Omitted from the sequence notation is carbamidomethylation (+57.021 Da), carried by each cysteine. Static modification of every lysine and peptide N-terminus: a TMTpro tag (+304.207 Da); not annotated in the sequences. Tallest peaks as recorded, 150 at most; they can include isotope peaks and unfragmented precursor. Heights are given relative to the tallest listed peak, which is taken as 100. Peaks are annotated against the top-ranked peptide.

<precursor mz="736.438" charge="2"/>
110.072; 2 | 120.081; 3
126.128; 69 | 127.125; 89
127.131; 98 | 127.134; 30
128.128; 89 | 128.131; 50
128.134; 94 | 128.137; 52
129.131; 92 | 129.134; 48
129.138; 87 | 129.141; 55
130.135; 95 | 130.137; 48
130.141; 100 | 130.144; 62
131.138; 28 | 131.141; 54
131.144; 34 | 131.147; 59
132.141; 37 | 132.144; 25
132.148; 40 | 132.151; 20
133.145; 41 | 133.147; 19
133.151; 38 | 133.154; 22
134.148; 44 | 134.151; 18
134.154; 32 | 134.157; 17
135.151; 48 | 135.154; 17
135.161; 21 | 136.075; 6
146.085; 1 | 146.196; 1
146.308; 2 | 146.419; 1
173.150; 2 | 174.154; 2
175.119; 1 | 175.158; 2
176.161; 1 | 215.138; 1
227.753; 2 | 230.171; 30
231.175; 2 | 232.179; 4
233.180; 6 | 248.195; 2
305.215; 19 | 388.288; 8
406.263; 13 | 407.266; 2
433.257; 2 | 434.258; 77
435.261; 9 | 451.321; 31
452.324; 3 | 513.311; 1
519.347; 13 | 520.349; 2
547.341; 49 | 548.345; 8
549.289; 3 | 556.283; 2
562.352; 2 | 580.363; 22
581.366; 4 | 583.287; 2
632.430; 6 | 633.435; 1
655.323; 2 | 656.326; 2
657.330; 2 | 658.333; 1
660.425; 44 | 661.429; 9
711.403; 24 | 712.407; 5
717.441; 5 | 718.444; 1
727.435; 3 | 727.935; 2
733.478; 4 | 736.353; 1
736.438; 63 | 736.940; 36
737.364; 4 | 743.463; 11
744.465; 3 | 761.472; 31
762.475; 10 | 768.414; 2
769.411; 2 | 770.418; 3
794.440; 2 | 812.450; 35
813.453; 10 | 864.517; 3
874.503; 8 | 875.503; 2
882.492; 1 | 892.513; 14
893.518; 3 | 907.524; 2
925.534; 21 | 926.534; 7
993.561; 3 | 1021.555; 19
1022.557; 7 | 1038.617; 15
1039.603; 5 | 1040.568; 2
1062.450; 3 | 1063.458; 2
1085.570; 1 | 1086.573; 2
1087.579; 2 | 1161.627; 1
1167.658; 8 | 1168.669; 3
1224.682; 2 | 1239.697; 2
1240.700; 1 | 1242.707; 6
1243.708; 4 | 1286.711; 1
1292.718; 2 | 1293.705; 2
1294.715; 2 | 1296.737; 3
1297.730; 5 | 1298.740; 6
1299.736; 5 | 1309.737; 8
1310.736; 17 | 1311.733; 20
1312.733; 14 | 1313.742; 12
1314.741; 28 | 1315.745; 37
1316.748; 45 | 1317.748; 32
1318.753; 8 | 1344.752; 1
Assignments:
130.141	reporter ion
127.131	reporter ion
130.135	reporter ion
128.134	reporter ion
129.131	reporter ion
128.128	reporter ion
127.125	reporter ion
129.138	reporter ion
434.258	b1
126.128	reporter ion
736.438	precursor++
130.144	reporter ion
131.147	reporter ion
129.141	reporter ion
131.141	reporter ion
128.137	reporter ion
128.131	reporter ion
547.341	b2
130.137	reporter ion
135.151	reporter ion
129.134	reporter ion
134.148	reporter ion
660.425	b3
133.145	reporter ion
132.148	reporter ion
133.151	reporter ion
132.141	reporter ion
736.940	precursor++ 13C
812.450	y4
131.144	reporter ion
134.154	reporter ion
451.321	y1
761.472	b4
127.134	reporter ion
131.138	reporter ion
132.144	reporter ion
711.403	y3
133.154	reporter ion
580.363	y2
925.534	y5
135.161	reporter ion
132.151	reporter ion
133.147	reporter ion
305.215	cleaved tag
1021.555	b6
134.151	reporter ion
134.157	reporter ion
135.154	reporter ion
1038.617	y6
892.513	b5
519.347	a2
406.263	a1
743.463	b4-H2O
813.453	y4 13C
762.475	b4 13C
661.429	b3 13C
435.261	b1 13C
548.345	b2 13C
874.503	b5-H2O
1022.557	b6 13C
926.534	y5 13C
632.430	a3
712.407	y3 13C
581.366	y2 13C
733.478	a4
727.435	precursor-H2O++
452.324	y1 13C
893.518	b5 13C
864.517	a5
744.465	b4-H2O 13C
993.561	a6
875.503	b5-H2O 13C
520.349	a2 13C
562.352	y2-H2O
727.935	precursor-H2O++ 13C
794.440	y4-H2O
907.524	y5-H2O
407.266	a1 13C
633.435	a3 13C
215.138	int(LT)
Assignment: EILTMEK
Match probability: 0.99
Monoisotopic mass: 1470.8613 Da; Matched intensity: 86%

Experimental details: Material from Homo sapiens was analysed. Recorded for this sample: material: cells. enzyme=trypsin. Fragmented by HCD.